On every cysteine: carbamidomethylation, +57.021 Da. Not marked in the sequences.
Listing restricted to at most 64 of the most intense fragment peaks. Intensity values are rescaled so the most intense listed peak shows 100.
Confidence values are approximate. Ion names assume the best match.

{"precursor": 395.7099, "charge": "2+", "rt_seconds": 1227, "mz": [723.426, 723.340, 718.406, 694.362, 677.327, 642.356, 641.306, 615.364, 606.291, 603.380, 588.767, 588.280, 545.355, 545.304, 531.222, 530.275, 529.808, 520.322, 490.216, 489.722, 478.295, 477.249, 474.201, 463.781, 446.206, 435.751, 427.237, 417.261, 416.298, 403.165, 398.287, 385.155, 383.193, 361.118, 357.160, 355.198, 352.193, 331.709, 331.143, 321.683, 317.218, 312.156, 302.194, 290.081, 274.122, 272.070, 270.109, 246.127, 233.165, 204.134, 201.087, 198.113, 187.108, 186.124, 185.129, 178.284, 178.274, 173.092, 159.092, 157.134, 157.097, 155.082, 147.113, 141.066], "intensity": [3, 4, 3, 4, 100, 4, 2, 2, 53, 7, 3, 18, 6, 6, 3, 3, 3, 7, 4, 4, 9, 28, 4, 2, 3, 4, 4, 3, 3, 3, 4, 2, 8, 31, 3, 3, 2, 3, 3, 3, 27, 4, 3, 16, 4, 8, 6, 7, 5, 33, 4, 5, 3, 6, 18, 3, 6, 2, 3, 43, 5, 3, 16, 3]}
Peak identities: 147.113 is y1+; 157.134 is a2+; 173.092 is internal AE-CO; 185.129 is b2+; 186.124 is y2-H2O+; 187.108 is y2-NH3+; 201.087 is internal AE; 204.134 is y2+; 246.127 is internal CI-CO; 272.070 is internal EC-H2O; 274.122 is internal CI; 290.081 is internal EC; 317.218 is y3+; 331.143 is internal CIG; 361.118 is internal AEC; 385.155 is internal ECI-H2O; 403.165 is internal ECI; 446.206 is a4+; 474.201 is b4+; 477.249 is y4+; 588.280 is y5-H2O+; 606.291 is y5+; 677.327 is y6+
Putative peptide: LAECIGK [secure, 99%]
PTMs: only the fixed ones; Calculated monoisotopic mass: 789.4055 Da; Mass error: -0.3 ppm; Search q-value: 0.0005; Neutral mass: 789.405 Da; Residues whose order the peaks leave open: none
Further peaks fit a co-eluting peptide: FLRKPGGNLGK/3 at m/z 396.24, with 417.261 is b3+; 545.304 is y6+; 545.355 is b4+; 642.356 is y7+

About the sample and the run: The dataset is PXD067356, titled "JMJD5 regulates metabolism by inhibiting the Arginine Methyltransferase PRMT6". The study covers Homo sapiens and Mus musculus. Conditions of this sample: genotype: JMJD5 wild type. Protease: trypsin. Measured on Orbitrap Fusion Lumos (HCD).